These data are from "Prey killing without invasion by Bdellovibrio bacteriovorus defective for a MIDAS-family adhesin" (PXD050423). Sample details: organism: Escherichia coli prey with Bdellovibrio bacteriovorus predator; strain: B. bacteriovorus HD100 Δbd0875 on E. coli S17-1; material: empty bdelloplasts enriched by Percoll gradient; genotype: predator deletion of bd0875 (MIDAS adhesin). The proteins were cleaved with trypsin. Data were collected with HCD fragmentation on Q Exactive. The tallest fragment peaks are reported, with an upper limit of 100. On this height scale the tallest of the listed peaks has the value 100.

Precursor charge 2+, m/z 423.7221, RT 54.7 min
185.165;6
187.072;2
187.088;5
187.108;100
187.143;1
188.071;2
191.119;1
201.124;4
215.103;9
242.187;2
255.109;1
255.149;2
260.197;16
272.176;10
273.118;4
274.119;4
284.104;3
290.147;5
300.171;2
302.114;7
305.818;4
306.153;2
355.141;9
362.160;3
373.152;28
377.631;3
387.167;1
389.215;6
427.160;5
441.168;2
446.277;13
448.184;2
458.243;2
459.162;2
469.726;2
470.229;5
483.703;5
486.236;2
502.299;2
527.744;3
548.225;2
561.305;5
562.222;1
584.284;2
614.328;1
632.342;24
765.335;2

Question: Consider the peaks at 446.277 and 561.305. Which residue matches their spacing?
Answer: A gap of 115.028 fits aspartate (D), residue mass 115.027.

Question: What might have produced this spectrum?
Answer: DVADWLK
Match probability: 98%
Other candidates: -

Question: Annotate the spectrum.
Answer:
a2+	187.108
int. ADW	373.152
y5+	632.342
y2+	260.197
y3+	446.277
int. WL-CO	272.176
b2+	215.103
int. DW	302.114
y4+	561.305
int. DW-CO	274.119
int. ADWL	486.236
int. AD	187.072
int. WL	300.171
y2-H2O+	242.187
y5-H2O+	614.328

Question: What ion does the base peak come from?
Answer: The annotation at m/z 187.108 is a2+, which stands for the first 2 residues (DV), charge 1+, minus CO.